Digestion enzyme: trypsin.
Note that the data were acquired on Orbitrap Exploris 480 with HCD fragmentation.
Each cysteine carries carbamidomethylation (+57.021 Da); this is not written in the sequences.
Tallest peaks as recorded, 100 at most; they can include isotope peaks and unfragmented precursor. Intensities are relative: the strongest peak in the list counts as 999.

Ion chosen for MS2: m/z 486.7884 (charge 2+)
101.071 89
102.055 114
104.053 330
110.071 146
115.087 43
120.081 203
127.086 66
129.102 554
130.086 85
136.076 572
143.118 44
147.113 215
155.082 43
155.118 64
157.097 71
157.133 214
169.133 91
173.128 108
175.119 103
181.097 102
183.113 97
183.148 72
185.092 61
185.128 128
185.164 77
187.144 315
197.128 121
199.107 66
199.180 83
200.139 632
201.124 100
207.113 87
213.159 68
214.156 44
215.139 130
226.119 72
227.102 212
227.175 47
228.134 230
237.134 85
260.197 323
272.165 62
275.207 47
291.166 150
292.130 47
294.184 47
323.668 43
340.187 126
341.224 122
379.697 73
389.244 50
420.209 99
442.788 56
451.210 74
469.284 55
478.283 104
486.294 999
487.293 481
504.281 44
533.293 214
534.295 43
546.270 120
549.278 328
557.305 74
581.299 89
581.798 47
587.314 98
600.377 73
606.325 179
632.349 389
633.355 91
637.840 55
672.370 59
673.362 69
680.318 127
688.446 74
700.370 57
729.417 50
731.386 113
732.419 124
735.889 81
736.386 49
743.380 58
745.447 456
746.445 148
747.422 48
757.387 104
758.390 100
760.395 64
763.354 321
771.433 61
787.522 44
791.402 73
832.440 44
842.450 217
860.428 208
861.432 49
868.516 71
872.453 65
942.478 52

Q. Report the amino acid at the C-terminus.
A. K, lysine.

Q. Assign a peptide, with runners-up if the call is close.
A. NLLVIESGK (0.99)

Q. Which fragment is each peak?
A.
147.11  y1
291.17  y3
420.21  y4
533.29  y5
745.45  y7
228.13  b2
129.10  y1-18
130.09  y1-17
200.14  a2
102.06  imm(E)
534.30  y5+i
746.45  y7+i

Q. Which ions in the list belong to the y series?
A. y1, y3, y4, y5 and y7.